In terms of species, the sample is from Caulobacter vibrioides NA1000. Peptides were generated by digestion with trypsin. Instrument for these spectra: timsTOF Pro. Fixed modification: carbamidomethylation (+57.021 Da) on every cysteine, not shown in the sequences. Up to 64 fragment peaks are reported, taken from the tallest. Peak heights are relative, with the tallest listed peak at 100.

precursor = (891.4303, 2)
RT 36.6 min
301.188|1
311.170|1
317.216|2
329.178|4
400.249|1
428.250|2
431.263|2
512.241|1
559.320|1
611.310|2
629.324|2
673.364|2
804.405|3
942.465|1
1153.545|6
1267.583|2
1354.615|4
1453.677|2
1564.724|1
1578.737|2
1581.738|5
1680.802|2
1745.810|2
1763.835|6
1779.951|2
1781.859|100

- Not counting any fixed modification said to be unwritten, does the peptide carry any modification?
  Negative.

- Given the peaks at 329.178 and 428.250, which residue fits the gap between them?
  With a residue mass of 99.068, valine (V) matches the gap of 99.072.

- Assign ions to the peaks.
  317.216 = y3, 431.263 = y4, 559.320 = y5, 673.364 = y6, 804.405 = y7, 1153.545 = y10, 1267.583 = y11, 1354.615 = y12, 1453.677 = y13, 1581.738 = y15, 1680.802 = y16, 329.178 = b4, 428.250 = b5, 629.324 = b7, 1578.737 = b15, 1564.724 = y15-NH3, 311.170 = b4-H2O, 611.310 = b7-H2O, 301.188 = a4, 1781.859 = precursor

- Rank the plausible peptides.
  {"TVGAVSNPDHMNQNLGK": 0.99}

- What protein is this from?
  Large ribosomal subunit protein uL2 (rplB, B8H4D7), residues 191 to 207.

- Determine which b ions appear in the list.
  b4, b5, b7 and b15.

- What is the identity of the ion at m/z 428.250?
  It is b5 at m/z 428.250: the first 5 residues (TVGAV), charge 1+.